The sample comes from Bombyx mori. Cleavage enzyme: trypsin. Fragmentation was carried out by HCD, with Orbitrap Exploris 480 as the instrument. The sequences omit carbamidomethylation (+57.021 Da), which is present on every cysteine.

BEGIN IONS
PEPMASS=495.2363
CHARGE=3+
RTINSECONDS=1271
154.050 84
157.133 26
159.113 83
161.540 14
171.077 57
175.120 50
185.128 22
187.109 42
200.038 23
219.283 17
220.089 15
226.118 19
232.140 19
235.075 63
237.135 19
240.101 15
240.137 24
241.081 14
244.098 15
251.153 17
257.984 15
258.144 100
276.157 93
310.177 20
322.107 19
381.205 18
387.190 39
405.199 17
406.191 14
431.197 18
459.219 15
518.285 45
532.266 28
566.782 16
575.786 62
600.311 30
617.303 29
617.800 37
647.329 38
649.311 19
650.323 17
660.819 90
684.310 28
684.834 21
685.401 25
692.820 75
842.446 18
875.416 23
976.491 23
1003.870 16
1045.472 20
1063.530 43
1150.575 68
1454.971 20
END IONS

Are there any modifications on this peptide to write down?
Yes: oxidation on M3.

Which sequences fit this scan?
VSM(+15.99)SSSNKELEEK (0.99)

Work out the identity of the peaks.
* 159.113 = a2+
* 187.109 = b2+
* 235.075 = int. SM(+15.99)
* 258.144 = y2-H2O+
* 276.157 = y2+
* 322.107 = int. SM(+15.99)S
* 387.190 = y3-H2O+
* 405.199 = y3+
* 459.219 = int. SNKE
* 518.285 = y4+
* 532.266 = y9++
* 566.782 = y10-H2O++
* 575.786 = y10++
* 617.303 = y11-CH4SO++
* 617.800 = y11-CH4SO++ M+1
* 647.329 = y5+
* 649.311 = y11++
* 660.819 = y12-CH4SO++
* 684.310 = y12-NH3++
* 692.820 = y12++
* 976.491 = y8+
* 1063.530 = y9+
* 1150.575 = y10+

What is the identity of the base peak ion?
The ion y2-H2O+ accounts for m/z 258.144: the last 2 residues (EK), charge 1+ after loss of water.